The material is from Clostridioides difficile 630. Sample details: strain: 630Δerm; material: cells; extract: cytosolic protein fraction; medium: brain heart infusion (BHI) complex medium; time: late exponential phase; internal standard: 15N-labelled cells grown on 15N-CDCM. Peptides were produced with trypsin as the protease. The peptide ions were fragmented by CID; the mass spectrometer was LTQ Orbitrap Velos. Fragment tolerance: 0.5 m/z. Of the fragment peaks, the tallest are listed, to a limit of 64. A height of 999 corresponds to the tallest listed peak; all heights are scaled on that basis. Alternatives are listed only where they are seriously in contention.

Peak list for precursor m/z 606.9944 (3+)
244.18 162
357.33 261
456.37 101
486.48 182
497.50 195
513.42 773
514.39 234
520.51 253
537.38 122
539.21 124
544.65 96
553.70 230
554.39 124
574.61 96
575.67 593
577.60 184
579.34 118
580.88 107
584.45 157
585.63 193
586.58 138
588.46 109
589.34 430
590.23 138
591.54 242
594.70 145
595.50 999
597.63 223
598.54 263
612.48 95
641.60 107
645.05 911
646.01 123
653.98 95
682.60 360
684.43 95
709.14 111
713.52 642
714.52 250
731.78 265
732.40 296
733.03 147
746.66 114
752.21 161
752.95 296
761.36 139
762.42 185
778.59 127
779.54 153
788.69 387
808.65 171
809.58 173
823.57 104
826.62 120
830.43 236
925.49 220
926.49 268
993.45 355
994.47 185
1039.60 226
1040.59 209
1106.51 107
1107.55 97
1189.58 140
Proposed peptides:
* APNTAM[+15.9949]LDYLTVGVLPK, high, 99%
Calculated mass: 1817.9597 Da | Precursor mass error: +0.9 ppm | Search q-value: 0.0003 | Protein's organism: Clostridioides difficile | Observed mass: 1817.961 Da
Assignments:
- 244.18: y2
- 357.33: y3
- 456.37: y4
- 497.50: b9²⁺
- 513.42: y5
- 514.39: y5 isotope
- 595.50: b11-H2O²⁺
- 612.48: y6
- 645.05: b12-H2O²⁺
- 653.98: b12²⁺
- 682.60: b13²⁺
- 713.52: y7
- 714.52: y7 isotope
- 779.54: b15-H2O²⁺
- 788.69: b15²⁺
- 809.58: y8-NH3
- 826.62: y8
- 830.43: b8
- 993.45: b9
- 994.47: b9 isotope
- 1106.51: b10
- 1189.58: b11-H2O